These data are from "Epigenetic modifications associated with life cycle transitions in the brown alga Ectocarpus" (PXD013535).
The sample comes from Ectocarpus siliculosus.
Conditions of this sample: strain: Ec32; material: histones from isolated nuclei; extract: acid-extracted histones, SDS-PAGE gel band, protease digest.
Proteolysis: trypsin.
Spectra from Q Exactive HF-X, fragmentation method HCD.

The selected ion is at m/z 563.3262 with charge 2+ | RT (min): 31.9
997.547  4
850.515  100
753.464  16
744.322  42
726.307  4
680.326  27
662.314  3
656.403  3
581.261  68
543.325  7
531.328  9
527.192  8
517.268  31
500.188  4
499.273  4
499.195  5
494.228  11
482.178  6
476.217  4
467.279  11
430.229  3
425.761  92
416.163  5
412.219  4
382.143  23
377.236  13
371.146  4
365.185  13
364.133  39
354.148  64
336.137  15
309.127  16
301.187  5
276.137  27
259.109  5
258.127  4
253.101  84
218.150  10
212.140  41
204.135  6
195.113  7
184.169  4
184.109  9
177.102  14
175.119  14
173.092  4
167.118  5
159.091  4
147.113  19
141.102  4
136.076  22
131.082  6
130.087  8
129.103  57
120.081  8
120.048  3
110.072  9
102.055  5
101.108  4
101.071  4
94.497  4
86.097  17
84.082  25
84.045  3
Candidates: {"KM[+15.9949]PPLSAPLR": 0.99}
PTMs: oxidation on M2 | Cleavages seen: 6 of 9 | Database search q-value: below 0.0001 | Protein match: Uncharacterized protein (Esi_0283_0013, D8LK88) | Residues: 550-559 | Stretches of unproven order: S6-L9
Explained peaks:
y1: 175.119
y5: 543.325
y6: 656.403
y7: 753.464
y7²⁺: 377.236
y8: 850.515
y8²⁺: 425.761
y9: 997.547
y9²⁺: 499.273
b2: 276.137
y9-CH4SO²⁺: 467.279
b2-CH4SO: 212.140
b2-H2O: 258.127
b2-NH3: 259.109
a1: 101.108
precursor-CH4SO²⁺: 531.328
imm. K-NH3: 84.082
imm. L/I: 86.097